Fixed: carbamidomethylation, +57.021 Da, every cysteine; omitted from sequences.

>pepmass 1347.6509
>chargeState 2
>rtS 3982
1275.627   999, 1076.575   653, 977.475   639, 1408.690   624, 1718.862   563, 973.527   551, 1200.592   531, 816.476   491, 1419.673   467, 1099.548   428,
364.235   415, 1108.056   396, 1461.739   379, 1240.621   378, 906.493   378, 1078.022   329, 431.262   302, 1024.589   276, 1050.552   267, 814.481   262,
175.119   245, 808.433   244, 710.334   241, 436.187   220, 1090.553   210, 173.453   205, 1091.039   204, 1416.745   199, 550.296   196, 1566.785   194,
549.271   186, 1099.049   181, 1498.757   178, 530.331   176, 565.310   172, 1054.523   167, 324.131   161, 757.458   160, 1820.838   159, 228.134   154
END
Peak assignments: 364.235 [b3], 431.262 [y4], 530.331 [y5], 550.296 [b5], 710.334 [b6], 757.458 [y7], 1566.785 [y15]
Best hit: LIHGECM(ox)ATVGEVGNSEHNLVNIGK (0.45) or LIHGECM(ox)ATVGEVGNSEHNLVNLGK (0.45)
I/L variants: identical fragment masses.

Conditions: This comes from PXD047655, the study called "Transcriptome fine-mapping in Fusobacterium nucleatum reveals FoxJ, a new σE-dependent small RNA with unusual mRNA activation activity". The origin of the sample is Fusobacterium nucleatum subsp. nucleatum ATCC 23726. Sample details: strain: ATCC 23726; material: cells; genome: NZ_CP028109.1. Protein cleavage by trypsin. Precursors were fragmented using HCD; instrument: Orbitrap Fusion.